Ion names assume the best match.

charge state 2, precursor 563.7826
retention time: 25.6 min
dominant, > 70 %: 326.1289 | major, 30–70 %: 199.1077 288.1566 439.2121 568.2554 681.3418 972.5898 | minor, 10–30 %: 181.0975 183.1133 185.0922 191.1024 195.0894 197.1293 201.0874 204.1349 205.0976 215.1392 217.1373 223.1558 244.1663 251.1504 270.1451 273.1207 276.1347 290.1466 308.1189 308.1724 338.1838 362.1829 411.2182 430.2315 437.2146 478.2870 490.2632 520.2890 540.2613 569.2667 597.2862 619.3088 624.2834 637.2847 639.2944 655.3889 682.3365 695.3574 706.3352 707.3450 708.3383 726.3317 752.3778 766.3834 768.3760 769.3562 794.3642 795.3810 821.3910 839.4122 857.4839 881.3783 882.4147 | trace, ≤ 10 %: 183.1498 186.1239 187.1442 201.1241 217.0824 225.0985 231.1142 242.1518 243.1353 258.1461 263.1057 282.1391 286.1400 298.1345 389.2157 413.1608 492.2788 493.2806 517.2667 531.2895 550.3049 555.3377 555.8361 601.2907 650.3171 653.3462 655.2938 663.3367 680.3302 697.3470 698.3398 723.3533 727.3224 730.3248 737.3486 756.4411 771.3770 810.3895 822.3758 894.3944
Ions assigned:
  191.10 y2 +TA
  288.16 y3 +P
  326.13 b3 +MGH
  439.21 b4 +I
  568.26 b5 +E
  681.34 b6 +L
  752.38 b7 +A
  839.41 b8 +S
  270.15 y3-H2O
  308.12 b3-H2O
  663.34 b6-H2O
  821.39 b8-H2O
  298.13 a3
  411.22 a4
  540.26 a5
  653.35 a6
  286.14 SPT internal
  308.17 GHI internal
  437.21 GHIE internal
  493.28 HIEL internal
Best match: MGHIELASPTA (high, 99%)
Modifications: none | Monoisotopic mass: 1125.5488 Da | Precursor mass error: +1.6 ppm | Neutral mass: 1125.551 Da | Termini: one end was not made by the enzyme | Stretches of unproven order: M1-H3, T10-A11

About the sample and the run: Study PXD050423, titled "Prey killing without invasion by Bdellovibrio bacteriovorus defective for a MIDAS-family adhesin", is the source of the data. The sample: organism: Escherichia coli prey with Bdellovibrio bacteriovorus predator; strain: B. bacteriovorus HD100 Δbd0875 on E. coli S17-1; material: empty bdelloplasts enriched by Percoll gradient; genotype: predator deletion of bd0875 (MIDAS adhesin). The protein sample was treated with trypsin for digestion. MS2 spectra: HCD, acquired on Q Exactive.